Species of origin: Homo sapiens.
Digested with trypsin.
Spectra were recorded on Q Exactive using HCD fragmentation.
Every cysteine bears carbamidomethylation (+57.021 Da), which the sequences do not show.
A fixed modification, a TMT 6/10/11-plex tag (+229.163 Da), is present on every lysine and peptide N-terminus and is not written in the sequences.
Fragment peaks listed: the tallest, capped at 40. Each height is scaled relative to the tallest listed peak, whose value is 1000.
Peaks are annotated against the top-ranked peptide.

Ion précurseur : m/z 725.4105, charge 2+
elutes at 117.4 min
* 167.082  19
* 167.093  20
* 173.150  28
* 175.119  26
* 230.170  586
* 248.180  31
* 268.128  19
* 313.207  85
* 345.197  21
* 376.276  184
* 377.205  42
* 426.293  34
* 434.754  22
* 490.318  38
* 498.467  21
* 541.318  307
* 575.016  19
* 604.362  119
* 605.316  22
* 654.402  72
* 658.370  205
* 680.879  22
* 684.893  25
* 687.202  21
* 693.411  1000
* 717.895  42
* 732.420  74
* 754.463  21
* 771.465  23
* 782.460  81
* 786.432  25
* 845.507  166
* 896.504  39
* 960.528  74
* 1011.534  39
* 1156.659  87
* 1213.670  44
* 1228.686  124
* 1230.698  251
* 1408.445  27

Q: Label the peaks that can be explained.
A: [(376.276, "y1+ +K"), (490.318, "y2+ +N"), (604.362, "y3+ +N"), (732.420, "y4+ +Q"), (845.507, "y5+ +L"), (960.528, "y6+ +D"), (377.205, "b1+ +M(ox)"), (605.316, "b3+ +LD"), (426.293, "b2-CH4SO+"), (541.318, "b3-CH4SO+"), (654.402, "b4-CH4SO+"), (782.460, "b5-CH4SO+"), (896.504, "b6-CH4SO+"), (693.411, "precursor-CH4SO++"), (230.170, "intact tag")]

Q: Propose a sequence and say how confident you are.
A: M(ox)LDLQNNK
Certainty: confident, 99%
Other candidates: none

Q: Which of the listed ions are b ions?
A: b1 and b3.